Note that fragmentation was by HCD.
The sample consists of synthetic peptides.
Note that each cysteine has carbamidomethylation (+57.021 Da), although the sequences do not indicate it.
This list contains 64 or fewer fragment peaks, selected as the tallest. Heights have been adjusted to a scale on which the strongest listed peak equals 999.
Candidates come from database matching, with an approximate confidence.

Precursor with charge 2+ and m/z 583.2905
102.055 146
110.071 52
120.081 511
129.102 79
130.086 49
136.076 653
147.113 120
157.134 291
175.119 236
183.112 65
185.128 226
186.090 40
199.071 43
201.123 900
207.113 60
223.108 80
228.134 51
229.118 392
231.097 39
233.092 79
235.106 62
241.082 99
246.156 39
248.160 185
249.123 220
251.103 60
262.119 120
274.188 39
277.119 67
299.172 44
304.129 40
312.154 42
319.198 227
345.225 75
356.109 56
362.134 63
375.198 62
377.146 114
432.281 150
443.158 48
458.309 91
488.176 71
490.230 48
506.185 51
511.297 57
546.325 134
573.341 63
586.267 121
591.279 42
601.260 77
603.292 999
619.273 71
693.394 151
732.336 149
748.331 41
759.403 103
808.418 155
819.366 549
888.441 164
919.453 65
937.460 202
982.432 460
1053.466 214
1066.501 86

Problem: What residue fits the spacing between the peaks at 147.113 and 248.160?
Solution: The observed gap, 101.047, agrees with the residue mass of threonine (T), 101.048.

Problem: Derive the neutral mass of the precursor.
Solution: In daltons, 1164.566, from (m/z − 1.00728) × 2.

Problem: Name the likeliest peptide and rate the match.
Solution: VEEDFNLATK
Chance of being right: 0.99
Lower-ranked matches: n/a

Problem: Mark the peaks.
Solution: immonium E at 102.06 | immonium F at 120.08 | y1-H2O at 129.10 | y1-NH3 at 130.09 | y1 at 147.11 | a2 at 201.12 | b2 at 229.12 | y2 at 248.16 | int NLA at 299.17 | y3 at 319.20 | int DFN at 377.15 | y4 at 432.28 | int DFNL at 490.23 | int EDFN at 506.19 | y5 at 546.33 | y6 at 693.39 | y7 at 808.42 | y8-H2O at 919.45 | y8 at 937.46 | y9 at 1066.50

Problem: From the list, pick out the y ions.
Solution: y1, y2, y3, y4, y5, y6, y7, y8 and y9.

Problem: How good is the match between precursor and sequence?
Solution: Calculated m/z 583.2904 implies an error of +0.2 ppm.

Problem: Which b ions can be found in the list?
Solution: b2.

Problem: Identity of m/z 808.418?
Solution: m/z 808.418 is y7: the last 7 residues (DFNLATK), charge 1+.